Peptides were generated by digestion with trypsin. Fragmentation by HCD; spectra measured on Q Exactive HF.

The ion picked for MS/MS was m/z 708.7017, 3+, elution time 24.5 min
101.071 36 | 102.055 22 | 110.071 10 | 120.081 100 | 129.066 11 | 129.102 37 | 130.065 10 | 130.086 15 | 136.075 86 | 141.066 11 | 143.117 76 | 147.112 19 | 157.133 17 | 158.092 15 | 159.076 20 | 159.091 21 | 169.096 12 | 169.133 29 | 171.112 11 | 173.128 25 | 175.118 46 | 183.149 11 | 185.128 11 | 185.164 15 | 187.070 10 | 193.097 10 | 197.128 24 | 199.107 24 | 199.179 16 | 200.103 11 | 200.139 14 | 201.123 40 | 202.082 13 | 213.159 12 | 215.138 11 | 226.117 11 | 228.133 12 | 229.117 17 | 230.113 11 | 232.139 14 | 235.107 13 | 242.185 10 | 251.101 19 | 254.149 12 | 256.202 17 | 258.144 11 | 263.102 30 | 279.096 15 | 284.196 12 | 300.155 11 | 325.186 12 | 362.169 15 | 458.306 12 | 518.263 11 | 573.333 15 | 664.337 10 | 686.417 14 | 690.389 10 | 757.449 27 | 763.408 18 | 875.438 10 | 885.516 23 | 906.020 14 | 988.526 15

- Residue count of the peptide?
  19 residues.

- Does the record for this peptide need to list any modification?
  Yes. To report: carbamidomethylation on the N-terminus and oxidation on M3.

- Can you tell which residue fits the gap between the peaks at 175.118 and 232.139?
  For a gap of 57.021, the match is glycine (G), with residue mass 57.021.

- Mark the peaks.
  imm. Q at 101.071, imm. E at 102.055, imm. Y at 136.075, a1 at 143.117, y1-NH3 at 158.092, b1 at 171.112, y1 at 175.118, y2 at 232.139, b2 at 258.144, internal LLG at 284.196, internal ALD at 300.155, y4 at 458.306, b4 at 518.263, y5 at 573.333, y6 at 686.417, y7 at 757.449, y8 at 885.516

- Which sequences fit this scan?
  (cam)-ISM(ox)LYEGTTGIQALDLLGR
Match confidence: 0.85

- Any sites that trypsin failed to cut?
  Zero.

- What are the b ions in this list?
  b1, b2 and b4.